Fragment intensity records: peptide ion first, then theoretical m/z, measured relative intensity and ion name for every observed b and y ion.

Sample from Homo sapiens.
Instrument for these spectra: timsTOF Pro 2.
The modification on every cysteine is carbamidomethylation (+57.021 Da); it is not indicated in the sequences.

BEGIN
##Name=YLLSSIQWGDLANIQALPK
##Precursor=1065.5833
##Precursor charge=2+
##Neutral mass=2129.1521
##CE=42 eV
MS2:
244.1656=83 y2
357.2496=89 y3
390.2387=87 b3
477.2708=96 b4
556.3453=77 y5
564.3028=76 b5
677.3868=100 b6
783.4723=71 y7
805.4454=34 b7
854.5094=54 y8
991.5247=99 b8
1082.6205=34 y10
1139.6418=59 y11
1163.5731=26 b10
1276.6572=63 b11
1325.7212=53 y12
1453.7798=69 y13
1653.8959=51 y15
END

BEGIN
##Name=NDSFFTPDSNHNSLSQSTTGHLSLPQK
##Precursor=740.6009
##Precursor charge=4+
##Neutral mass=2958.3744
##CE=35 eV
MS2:
230.0771=100 b2
372.2242=41 y3
541.3036=51 y10^2
572.3402=22 y5
980.5524=47 y9
1124.5513=42 y21^2
1383.7227=31 y13
END

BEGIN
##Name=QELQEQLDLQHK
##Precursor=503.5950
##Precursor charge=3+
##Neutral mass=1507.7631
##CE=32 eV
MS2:
258.1085=27 b2
371.1925=55 b3
525.3143=100 y4
640.3413=90 y5
753.4254=66 y6
1010.5266=65 y8
END

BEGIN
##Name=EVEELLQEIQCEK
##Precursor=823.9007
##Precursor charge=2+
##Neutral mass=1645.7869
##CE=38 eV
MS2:
358.1609=44 b3
436.1860=39 y3
487.2035=31 b4
564.2446=32 y4
600.2875=22 b5
677.3287=39 y5
713.3716=30 b6
806.3713=39 y6
841.4302=22 b7
934.4299=29 y7
970.4728=29 b8
1047.5139=100 y8
1083.5569=44 b9
1160.5980=6 y9
1289.6406=14 y10
1418.6832=19 y11
END

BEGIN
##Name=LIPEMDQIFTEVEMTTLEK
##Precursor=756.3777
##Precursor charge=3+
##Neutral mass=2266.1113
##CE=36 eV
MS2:
276.1554=55 y2
361.6913=35 y6^2
389.2395=62 y3
475.7468=33 y8^2
490.2871=60 y4
540.2681=27 y9^2
590.7919=31 y10^2
591.3348=96 y5
699.3382=20 b6
722.3753=54 y6
827.3968=64 b7
851.4179=100 y7
940.4808=16 b8
950.4863=84 y8
1020.9788=53 y17^2
1079.5289=15 y9
1087.5492=18 b9
1180.5765=29 y10
1188.5969=4 b10
1327.6450=30 y11
1440.7290=14 y12
1545.7505=19 b13
END

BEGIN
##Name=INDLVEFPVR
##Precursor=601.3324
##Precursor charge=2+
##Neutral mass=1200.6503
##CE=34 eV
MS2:
343.1612=100 b3
371.2401=47 y3
456.2453=38 b4
518.3085=50 y4
647.3511=71 y5
684.3563=26 b6
746.4196=81 y6
859.5036=78 y7
974.5306=59 y8
1088.5735=70 y9
END

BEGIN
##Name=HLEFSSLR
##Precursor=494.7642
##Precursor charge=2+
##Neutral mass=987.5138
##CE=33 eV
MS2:
251.1503=25 b2
375.2350=30 y3
380.1928=100 b3
609.3355=53 y5
738.3781=47 y6
851.4622=80 y7
END